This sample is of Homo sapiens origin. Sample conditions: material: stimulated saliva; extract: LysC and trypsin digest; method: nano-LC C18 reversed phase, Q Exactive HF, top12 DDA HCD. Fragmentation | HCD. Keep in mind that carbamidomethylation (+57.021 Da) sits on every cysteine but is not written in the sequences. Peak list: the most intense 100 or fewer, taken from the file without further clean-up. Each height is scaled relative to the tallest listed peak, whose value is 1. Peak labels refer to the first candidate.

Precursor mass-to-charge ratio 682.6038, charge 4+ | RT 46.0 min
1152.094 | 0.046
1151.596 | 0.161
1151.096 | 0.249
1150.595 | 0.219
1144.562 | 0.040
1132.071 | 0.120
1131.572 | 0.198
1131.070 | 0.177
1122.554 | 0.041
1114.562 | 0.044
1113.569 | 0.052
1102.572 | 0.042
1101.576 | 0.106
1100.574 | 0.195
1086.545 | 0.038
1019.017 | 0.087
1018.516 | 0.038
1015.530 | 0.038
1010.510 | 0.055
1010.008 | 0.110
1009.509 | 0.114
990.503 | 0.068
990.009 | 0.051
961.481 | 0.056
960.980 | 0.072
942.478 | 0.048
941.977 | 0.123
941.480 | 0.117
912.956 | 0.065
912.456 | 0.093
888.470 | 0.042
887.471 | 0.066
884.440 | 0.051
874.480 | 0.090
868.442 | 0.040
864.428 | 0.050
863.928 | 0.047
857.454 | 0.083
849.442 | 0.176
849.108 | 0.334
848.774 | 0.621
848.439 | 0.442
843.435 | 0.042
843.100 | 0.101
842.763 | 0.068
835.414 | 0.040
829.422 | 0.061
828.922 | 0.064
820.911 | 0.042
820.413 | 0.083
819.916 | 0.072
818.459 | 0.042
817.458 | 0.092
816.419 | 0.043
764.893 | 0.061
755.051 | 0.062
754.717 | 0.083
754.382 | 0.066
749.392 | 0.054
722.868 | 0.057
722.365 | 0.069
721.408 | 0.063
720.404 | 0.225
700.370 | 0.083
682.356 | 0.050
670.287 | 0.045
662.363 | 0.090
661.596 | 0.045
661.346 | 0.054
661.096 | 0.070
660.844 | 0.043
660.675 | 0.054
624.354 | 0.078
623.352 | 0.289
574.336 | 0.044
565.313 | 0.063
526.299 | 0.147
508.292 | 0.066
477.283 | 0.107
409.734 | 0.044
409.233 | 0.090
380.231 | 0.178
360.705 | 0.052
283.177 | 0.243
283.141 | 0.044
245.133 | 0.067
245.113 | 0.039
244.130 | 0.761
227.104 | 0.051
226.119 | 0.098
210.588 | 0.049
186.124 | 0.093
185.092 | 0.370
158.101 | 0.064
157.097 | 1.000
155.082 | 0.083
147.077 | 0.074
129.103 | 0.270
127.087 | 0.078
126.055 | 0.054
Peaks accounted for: y1+ +Q 147.077, y2+ +P 244.130, y5+ +PGK 526.299, y6+ +P 623.352, y7+ +P 720.404, y7++ 360.705, y8+ +P 817.458, y8++ 409.233, y9+ +G 874.480, y11+ +PQ[Deamidated] 1100.574, y14++ +GNK 700.370, y15++ +E 764.893, y16++ +Q 828.922, y18++ +PQ 941.480, y19++ +P 990.009, y20++ +G 1018.516, y22++ +PQ 1131.070, y22+++ 754.382, y25+++ +PGK 848.439, y26++++ +P 660.844, b2+ +SP 185.092, b8+ 749.392, y2-H2O+ 226.119, y2-NH3+ 227.104, y9-NH3+ 857.454, y16-H2O++ 819.916, y16-NH3++ 820.413, y17-NH3++ 884.440, y20-H2O++ 1009.509, y22-NH3++ 1122.554, a2+ 157.097, int. PG-CO 127.087, int. PG 155.082, int. GK 186.124, int. PQG 283.141, int. PGK 283.177, int. PPGK 380.231, int. PPGKP 477.283, int. PGKPQ 508.292, int. PGKPQG 565.313, int. PPPPGK 574.336, a2+ isotope 158.101, y2+ isotope 245.133, y8++ isotope 409.734, y6+ isotope 624.354, y26++++ isotope 661.096, y26++++ 2nd isotope 661.346, y26++++ 3rd isotope 661.596, y7+ isotope 721.408, y22+++ isotope 754.717, y22+++ 2nd isotope 755.051, y8+ isotope 818.459, y16-NH3++ isotope 820.911, y16++ isotope 829.422, y25+++ isotope 848.774, y25+++ 2nd isotope 849.108, y25+++ 3rd isotope 849.442, y18++ isotope 941.977, y18++ 2nd isotope 942.478, y19++ isotope 990.503, y20-H2O++ isotope 1010.008, y20-H2O++ 2nd isotope 1010.510, y20++ isotope 1019.017, y11+ isotope 1101.576, y11+ 2nd isotope 1102.572, y22++ isotope 1131.572, y22++ 2nd isotope 1132.071
Hits:
1) SPPGKPQGPPQQEGNKPQ[Deamidated]GPPPPGKPQ, probability 95%
Modified residues: deamidation on Q18
Calculated monoisotopic mass: 2726.3776 Da
Bonds covered: 17 of 26
Organism: Homo sapiens
Order not shown by the fragments: P3-K5, P6-Q7, P10-Q11, G14-K16, P17-Q18, P23-K25